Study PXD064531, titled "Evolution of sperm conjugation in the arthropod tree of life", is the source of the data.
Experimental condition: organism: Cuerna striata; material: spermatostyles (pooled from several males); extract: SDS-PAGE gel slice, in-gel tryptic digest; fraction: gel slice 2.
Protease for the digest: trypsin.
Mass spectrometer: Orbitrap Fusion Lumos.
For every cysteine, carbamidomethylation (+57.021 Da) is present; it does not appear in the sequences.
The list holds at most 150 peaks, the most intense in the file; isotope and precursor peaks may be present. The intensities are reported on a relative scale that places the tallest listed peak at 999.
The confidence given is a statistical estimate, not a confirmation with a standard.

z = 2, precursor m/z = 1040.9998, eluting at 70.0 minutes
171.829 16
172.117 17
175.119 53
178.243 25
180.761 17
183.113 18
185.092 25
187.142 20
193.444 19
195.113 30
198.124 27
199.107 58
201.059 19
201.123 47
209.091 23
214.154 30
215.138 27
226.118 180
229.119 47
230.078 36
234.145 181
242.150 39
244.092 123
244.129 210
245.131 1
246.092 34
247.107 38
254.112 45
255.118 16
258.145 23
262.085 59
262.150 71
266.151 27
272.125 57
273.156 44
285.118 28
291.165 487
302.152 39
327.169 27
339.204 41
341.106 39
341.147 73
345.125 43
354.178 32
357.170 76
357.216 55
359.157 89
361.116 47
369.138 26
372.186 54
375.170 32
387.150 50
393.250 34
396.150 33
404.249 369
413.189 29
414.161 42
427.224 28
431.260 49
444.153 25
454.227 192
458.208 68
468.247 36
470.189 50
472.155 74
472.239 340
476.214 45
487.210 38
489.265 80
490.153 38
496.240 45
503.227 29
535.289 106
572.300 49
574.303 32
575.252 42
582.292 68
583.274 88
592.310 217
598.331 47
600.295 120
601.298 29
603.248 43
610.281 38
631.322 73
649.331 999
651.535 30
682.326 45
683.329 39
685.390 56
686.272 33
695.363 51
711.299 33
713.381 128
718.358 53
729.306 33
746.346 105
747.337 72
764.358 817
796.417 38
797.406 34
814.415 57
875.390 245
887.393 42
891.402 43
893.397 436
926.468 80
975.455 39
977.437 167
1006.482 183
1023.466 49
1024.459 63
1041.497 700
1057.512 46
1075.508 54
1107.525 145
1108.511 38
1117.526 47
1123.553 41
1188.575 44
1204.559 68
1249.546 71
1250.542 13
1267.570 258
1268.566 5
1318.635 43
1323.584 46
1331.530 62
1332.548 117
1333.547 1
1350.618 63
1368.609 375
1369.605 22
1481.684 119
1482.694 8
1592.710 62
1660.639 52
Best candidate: IDKDQLTCTIEN[Deamidated]GGMLGSK - high, 99%
Calculated monoisotopic mass: 2079.9817 Da
Explained intensity: 67%
Source protein: Pyruvate kinase (g.25095, A0A1B6G1K6)
Location: 238-256
Precursor neutral mass: 2079.985 Da
Stretches of unproven order: I1-D2, S18-K19
Annotation:
| m/z | ion |
|---|---|
| 187.142 | int LT-CO |
| 201.123 | a2+ |
| 214.154 | int QL-CO |
| 215.138 | int LT |
| 229.119 | b2+ |
| 230.078 | int N[Deamidated]GG |
| 234.145 | y2+ |
| 242.150 | int QL |
| 244.092 | int DQ |
| 244.129 | int DK |
| 245.131 | int ML |
| 246.092 | int GGM |
| 258.145 | int LGS |
| 262.085 | int TC |
| 273.156 | y3-H2O+ |
| 291.165 | y3+ |
| 302.152 | int GML |
| 339.204 | b3-H2O+ |
| 357.216 | b3+ |
| 359.157 | int DKD |
| 361.116 | int N[Deamidated]GGM |
| 372.186 | int KDQ |
| 375.170 | int LTC |
| 404.249 | y4+ |
| 454.227 | b4-H2O+ |
| 472.239 | b4+ |
| 476.214 | int LTCT |
| 487.210 | int DKDQ |
| 503.227 | int QLTC |
| 535.289 | y5+ |
| 572.300 | a5+ |
| 574.303 | y6-H2O+ |
| 582.292 | b5-H2O+ |
| 583.274 | b5-NH3+ |
| 592.310 | y6+ |
| 600.295 | b5+ |
| 601.298 | b5+ iso1 |
| 631.322 | y7-H2O+ |
| 649.331 | y7+ |
| 685.390 | a6+ |
| 695.363 | b6-H2O+ |
| 713.381 | b6+ |
| 746.346 | y8-H2O+ |
| 747.337 | y8-NH3+ |
| 764.358 | y8+ |
| 796.417 | b7-H2O+ |
| 797.406 | b7-NH3+ |
| 814.415 | b7+ |
| 875.390 | y9-H2O+ |
| 887.393 | b16-NH3++ |
| 893.397 | y9+ |
| 975.455 | y18-H2O++ |
| 1006.482 | y10+ |
| 1075.508 | b9+ |
| 1107.525 | y11+ |
| 1188.575 | b10+ |
| 1249.546 | y12-H2O+ |
| 1250.542 | y12-H2O+ iso1 |
| 1267.570 | y12+ |
| 1268.566 | y12+ iso1 |
| 1350.618 | y13-H2O+ |
| 1368.609 | y13+ |
| 1369.605 | y13+ iso1 |
| 1481.684 | y14+ |
| 1482.694 | y14+ iso1 |
| 1592.710 | y15-NH3+ |